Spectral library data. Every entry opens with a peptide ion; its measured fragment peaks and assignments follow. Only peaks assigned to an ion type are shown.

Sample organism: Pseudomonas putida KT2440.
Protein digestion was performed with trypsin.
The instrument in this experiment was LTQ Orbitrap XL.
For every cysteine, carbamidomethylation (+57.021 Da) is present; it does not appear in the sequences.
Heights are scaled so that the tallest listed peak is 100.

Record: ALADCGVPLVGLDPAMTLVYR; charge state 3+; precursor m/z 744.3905
157.13 ... 2 [a2]
169.10 ... 7 [internal PA]
171.11 ... 4 [internal GL]
183.15 ... 5 [internal PL-CO]
185.13 ... 2 [b2]
211.14 ... 9 [internal PL]
286.14 ... 2 [internal GLD]
310.21 ... 2 [internal VPL]
317.13 ... 2 [internal CGV]
338.18 ... 2 [y2]
385.21 ... 5 [internal VGLD]
437.25 ... 6 [y3]
475.76 ... 28 [y8 2+]
550.34 ... 7 [y4]
595.34 ... 26 [internal PLVGLD]
651.38 ... 17 [y5]
687.31 ... 25 [b7]
782.42 ... 22 [y6]
853.46 ... 16 [y7]
897.45 ... 13 [b9]
950.51 ... 100 [y8]
1065.53 ... 23 [y9]
1235.64 ... 13 [y11]
Estimated confidence: 0.99

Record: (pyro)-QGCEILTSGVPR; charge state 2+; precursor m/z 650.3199
175.12 ... 29 [y1]
272.17 ... 70 [y2]
290.08 ... 6 [internal CE]
329.09 ... 61 [b3]
458.13 ... 100 [b4]
515.29 ... 30 [y5]
571.22 ... 22 [b5]
616.34 ... 74 [y6]
729.43 ... 88 [y7]
Estimated confidence: 0.99

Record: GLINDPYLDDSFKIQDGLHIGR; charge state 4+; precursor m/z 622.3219
171.11 ... 14 [b2]
228.13 ... 6 [internal IN]
230.08 ... 6 [internal ND]
232.14 ... 7 [y2]
233.13 ... 54 [y4-NH3 2+]
261.12 ... 35 [internal PY]
343.16 ... 12 [internal IND]
345.22 ... 6 [y3]
482.28 ... 13 [y4]
652.39 ... 43 [y6]
658.67 ... 100 [y17 3+]
743.39 ... 14 [y13 2+]
767.41 ... 14 [y7]
800.91 ... 75 [y14 2+]
857.45 ... 78 [y15 2+]
895.47 ... 37 [y8]
938.98 ... 28 [y16 2+]
939.48 ... 41 [y16 2+ iso1]
987.51 ... 62 [y17 2+]
1008.56 ... 24 [y9]
Estimated confidence: 0.99